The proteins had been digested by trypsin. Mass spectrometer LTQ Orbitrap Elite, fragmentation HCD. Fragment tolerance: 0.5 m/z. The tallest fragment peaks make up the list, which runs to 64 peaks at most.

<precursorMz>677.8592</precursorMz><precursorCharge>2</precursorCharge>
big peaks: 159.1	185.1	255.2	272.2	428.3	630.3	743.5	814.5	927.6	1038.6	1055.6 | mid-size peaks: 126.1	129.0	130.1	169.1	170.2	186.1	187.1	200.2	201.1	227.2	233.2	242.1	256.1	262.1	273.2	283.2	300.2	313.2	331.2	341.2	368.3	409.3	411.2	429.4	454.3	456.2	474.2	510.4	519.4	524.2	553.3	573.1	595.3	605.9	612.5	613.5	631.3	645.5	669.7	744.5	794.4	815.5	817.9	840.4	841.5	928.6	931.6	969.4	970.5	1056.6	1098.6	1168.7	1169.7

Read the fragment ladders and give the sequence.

The neutral mass of the precursor (m/z 677.8592, 2+) is 1353.704 Da.

y series, C-terminal end first, starting from the mass of water plus a proton (19.018):
y2 262.1: +243.1 = a gap, perhaps D + K/Q, or E + N, or G + W, or R + S
y4 474.2: +212.1 = a gap, perhaps D + P, or L/I + V
y5 630.3: +156.1 = R
y6 743.5: +113.2 = L/I
y7 814.5: +71.0 = A
y8 927.6: +113.1 = L/I
y9 1055.6: +128.0 = K/Q
y10 1168.7: +113.1 = L/I
Difference between MH+ and the last y ion: 186.0 = W

The b series is read from the N-terminus and starts from a proton (1.007):
b2 300.2: +299.2 = a gap, perhaps L/I + W
b3 428.3: +128.1 = K/Q
b5 612.5: +184.2 = a gap, perhaps A + L/I, or P + S

These steps get as far as WL(K/Q)LALR{212.1}{243.1}, leaving the gaps open. L = Leu or Ile.

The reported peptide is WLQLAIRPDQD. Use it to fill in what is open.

212.1 Da is PD, whose residues add up to 212.080.
243.1 Da is QD, whose residues add up to 243.086.
Its calculated mass is 1353.704 Da, and the precursor gives 1353.704.

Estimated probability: 0.99
Interpreted peaks:
* 262.1 = y2
* 474.2 = y4
* 630.3 = y5
* 743.5 = y6
* 814.5 = y7
* 927.6 = y8
* 1055.6 = y9
* 1168.7 = y10
* 300.2 = b2
* 428.3 = b3
* 612.5 = b5
* 456.2 = y4-H2O
* 411.2 = b3-NH3
* 595.3 = b5-NH3
* 272.2 = a2
* 429.4 = b3 M+1
* 631.3 = y5 M+1
* 744.5 = y6 M+1
* 815.5 = y7 M+1
* 928.6 = y8 M+1
* 1056.6 = y9 M+1
* 1169.7 = y10 M+1